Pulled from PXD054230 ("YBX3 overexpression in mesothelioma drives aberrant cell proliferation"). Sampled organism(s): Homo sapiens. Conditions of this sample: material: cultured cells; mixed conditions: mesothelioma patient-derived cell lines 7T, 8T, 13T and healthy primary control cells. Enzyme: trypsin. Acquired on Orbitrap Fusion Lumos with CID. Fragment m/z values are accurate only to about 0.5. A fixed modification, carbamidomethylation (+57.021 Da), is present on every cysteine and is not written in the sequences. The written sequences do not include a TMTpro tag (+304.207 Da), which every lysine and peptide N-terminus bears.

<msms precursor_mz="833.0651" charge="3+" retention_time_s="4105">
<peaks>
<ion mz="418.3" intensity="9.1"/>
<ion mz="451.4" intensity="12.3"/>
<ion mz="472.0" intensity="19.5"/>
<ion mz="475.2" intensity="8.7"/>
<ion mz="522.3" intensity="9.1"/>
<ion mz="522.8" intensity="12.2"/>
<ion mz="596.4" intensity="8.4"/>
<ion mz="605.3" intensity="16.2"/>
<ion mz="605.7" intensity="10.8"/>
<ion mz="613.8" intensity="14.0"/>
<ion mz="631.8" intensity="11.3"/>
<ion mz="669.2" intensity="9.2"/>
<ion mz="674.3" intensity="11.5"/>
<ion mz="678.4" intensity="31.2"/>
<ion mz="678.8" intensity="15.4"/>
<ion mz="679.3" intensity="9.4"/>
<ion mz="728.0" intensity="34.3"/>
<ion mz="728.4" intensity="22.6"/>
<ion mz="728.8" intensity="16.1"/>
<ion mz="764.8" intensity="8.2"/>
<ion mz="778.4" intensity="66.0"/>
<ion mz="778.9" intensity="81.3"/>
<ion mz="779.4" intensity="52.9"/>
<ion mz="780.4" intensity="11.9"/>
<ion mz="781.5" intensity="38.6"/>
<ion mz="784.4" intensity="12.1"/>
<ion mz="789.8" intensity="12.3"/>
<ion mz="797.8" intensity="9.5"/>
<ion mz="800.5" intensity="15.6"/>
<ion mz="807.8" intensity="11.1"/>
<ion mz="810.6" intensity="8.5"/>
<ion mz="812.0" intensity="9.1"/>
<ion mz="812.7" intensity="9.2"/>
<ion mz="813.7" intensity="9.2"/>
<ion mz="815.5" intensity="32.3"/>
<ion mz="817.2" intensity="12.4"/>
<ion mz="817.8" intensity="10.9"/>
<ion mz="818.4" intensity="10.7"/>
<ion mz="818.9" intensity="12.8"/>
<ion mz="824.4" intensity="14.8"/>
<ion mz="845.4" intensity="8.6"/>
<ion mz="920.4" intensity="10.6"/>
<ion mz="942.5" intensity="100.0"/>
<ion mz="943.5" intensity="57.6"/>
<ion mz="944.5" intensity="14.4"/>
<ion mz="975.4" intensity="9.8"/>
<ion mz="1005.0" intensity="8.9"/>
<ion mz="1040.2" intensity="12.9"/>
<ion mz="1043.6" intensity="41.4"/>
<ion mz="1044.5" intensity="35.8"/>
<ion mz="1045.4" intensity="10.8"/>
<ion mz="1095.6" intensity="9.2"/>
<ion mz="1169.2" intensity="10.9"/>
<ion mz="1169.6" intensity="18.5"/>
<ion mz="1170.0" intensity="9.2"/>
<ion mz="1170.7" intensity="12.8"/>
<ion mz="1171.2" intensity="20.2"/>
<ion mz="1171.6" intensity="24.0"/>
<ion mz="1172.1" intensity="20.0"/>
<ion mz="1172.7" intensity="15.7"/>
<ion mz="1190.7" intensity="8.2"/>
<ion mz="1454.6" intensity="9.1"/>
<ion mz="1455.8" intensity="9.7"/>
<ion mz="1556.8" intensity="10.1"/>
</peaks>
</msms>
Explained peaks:
y(9): 942.5
b(11)^2+: 778.4
y(9) M+1: 943.5
y(10): 1043.6
b(10)^2+: 728.0
b(9)^2+: 678.4
y(9)^2+: 472.0
b(10) M+1: 1455.8
b(7): 1095.6
b(1): 418.3
y(10)^2+: 522.3
b(10): 1454.6
y(4): 475.2
y(8): 845.4
What it could be: {"ITAEDCTMEVTPGAEIQDGR": "90%"}
Formula: C96[13C]7H170N26[15N]2O39S2; Theoretical neutral mass: 2496.1797 Da; Share of listed intensity explained: 34%; Cleavages seen: 7 of 19; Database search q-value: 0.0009; Measured neutral mass: 2496.173 Da; Residues whose order the peaks leave open: T2-T7, M8-E9, G13-I16, Q17-R20